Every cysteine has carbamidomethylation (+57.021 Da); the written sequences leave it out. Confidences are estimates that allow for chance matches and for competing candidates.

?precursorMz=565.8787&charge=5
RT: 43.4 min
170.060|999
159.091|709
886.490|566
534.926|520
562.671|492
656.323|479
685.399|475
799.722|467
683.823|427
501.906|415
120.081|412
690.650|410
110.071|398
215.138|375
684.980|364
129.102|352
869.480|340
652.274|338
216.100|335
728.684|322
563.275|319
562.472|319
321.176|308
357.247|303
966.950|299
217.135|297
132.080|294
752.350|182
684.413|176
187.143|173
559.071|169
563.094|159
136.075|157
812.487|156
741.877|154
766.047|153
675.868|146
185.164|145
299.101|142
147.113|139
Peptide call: WELTILHTNDVHSRLEQTSEDSSK - 90%
PTMs: none | Calculated monoisotopic mass: 2824.3628 Da | Share of listed intensity explained: 44% | Bond coverage: 10 of 23 | Species: Homo sapiens | Observed mass: 2824.357 Da | Order not fixed by the main ion series: W1-L3, T8-D10, S13-T18, S19-D21
Ions assigned: 147.113 -> y1, 321.176 -> y3, 652.274 -> y6, 683.823 -> y12 2+, 752.350 -> y13 2+, 501.906 -> y13 3+, 534.926 -> y14 3+, 966.950 -> y17 2+, 690.650 -> y18 3+, 766.047 -> y20 3+, 799.722 -> y21 3+, 129.102 -> y1-H2O, 562.472 -> precursor-NH3 5+, 110.071 -> immonium H, 159.091 -> immonium W, 562.671 -> precursor-NH3 5+ isotope

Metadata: The sample is from Homo sapiens. Precursors were fragmented using HCD.